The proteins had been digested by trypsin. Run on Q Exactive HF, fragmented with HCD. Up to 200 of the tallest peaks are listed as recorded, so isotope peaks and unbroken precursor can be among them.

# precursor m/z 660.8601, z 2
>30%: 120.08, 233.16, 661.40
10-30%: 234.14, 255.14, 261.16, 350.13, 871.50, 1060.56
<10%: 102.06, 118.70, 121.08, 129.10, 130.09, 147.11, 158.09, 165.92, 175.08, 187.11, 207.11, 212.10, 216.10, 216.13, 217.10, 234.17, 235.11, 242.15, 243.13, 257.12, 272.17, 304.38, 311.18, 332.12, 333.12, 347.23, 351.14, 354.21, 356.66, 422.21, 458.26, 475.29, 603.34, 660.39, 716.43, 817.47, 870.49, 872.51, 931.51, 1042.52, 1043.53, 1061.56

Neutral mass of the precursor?
1319.706 Da; that is (m/z − 1.00728) times 2.

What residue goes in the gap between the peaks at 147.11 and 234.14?
A residue mass of 87.03, that of serine (S), matches the observed gap of 87.03.

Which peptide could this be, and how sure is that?
  FLENTLQQLSK	high, 99%

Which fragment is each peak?
  102.06 immonium E
  120.08 immonium F
  121.08 immonium F isotope
  129.10 y1-H2O
  130.09 y1-NH3
  147.11 y1
  216.10 int. NT
  216.13 y2-H2O
  233.16 a2
  234.14 y2
  234.17 a2 isotope
  242.15 int. LQ
  243.13 int. LE
  257.12 int. QQ
  261.16 b2
  347.23 y3
  458.26 y4-NH3
  475.29 y4
  603.34 y5
  716.43 y6
  817.47 y7
  931.51 y8
  1043.53 y9-NH3
  1060.56 y9
  1061.56 y9 isotope

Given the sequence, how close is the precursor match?
The theoretical m/z is 660.8615, which gives an error of -2.2 ppm.

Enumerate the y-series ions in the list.
y1, y2, y3, y4, y5, y6, y7, y8 and y9.

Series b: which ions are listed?
b2.

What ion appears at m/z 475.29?
The peak at m/z 475.29 comes from y4, that is, the last 4 residues (QLSK), charge 1+.